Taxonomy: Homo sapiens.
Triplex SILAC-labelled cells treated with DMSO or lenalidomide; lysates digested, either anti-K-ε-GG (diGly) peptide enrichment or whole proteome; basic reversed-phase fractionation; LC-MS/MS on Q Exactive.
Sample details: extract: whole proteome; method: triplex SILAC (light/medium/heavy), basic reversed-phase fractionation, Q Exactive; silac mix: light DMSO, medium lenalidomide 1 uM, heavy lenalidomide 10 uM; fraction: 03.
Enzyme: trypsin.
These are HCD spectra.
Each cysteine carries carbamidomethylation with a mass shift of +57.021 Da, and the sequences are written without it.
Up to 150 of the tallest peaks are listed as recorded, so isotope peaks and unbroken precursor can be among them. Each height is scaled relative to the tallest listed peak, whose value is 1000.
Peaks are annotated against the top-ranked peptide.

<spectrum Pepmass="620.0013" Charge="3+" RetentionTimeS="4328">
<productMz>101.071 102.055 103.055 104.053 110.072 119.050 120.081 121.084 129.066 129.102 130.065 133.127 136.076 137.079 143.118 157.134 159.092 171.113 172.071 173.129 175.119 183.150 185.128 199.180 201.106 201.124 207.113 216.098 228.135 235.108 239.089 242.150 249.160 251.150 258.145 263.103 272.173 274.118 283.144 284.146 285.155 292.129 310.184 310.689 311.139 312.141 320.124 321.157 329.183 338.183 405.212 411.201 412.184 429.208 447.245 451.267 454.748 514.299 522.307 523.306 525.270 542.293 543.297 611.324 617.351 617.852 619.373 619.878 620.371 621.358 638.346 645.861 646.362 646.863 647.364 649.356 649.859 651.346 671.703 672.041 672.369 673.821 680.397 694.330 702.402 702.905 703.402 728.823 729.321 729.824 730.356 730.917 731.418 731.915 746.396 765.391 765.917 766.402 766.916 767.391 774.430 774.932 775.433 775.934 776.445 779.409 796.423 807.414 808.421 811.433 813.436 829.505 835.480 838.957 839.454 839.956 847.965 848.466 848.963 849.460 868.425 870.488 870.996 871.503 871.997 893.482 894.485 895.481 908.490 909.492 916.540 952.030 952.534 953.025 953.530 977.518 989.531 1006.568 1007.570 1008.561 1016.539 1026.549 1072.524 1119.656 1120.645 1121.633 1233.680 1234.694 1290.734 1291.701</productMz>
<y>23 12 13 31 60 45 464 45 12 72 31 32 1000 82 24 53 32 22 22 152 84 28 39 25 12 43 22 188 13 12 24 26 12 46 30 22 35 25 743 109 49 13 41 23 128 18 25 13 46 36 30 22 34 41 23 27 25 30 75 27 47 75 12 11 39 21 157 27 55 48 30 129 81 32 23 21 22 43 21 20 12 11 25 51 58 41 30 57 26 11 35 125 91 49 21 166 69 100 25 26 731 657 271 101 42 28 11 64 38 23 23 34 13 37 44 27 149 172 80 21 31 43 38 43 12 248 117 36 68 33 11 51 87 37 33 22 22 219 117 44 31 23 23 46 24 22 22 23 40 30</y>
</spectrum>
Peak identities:
175.119: y1
338.183: y2
451.267: y3
522.307: y4
651.346: y5
765.391: y6
893.482: y7
447.245: y7++
1006.568: y8
1119.656: y9
617.351: y10++
645.861: y11++
702.402: y12++
730.917: y13++
774.430: y14++
847.965: y15++
311.139: b2
321.157: y2-NH3
765.917: y14-NH3++
838.957: y15-H2O++
839.454: y15-NH3++
283.144: a2
143.118: int GL-CO
157.134: int AL-CO
171.113: int GL
172.071: int GN
185.128: int AL
207.113: int FS-CO
228.135: int NI
235.108: int FS
258.145: int SGL
274.118: int FSG-H2O
285.155: int LGN
292.129: int FSG
405.212: int FSGL
102.055: immonium E
120.081: immonium F
136.076: immonium Y
121.084: immonium F 13C
137.079: immonium Y 13C
284.146: a2 13C
312.141: b2 13C
523.306: y4 13C
617.852: y10++ 13C
646.362: y11++ 13C
646.863: y11++ 13C2
647.364: y11++ 13C3
702.905: y12++ 13C
703.402: y12++ 13C2
731.418: y13++ 13C
731.915: y13++ 13C2
774.932: y14++ 13C
775.433: y14++ 13C2
775.934: y14++ 13C3
839.956: y15-NH3++ 13C
848.466: y15++ 13C
848.963: y15++ 13C2
849.460: y15++ 13C3
894.485: y7 13C
895.481: y7 13C2
1007.570: y8 13C
Best hit: YFSGLGNIIKNEALYR (confidence 0.99)
Mods: none; Elemental formula: C86H132N22O24; Calculated monoisotopic mass: 1856.9785 Da; Matched intensity: 69%; Species: Homo sapiens; Measured neutral mass: 1856.982 Da; Stretches of unproven order: none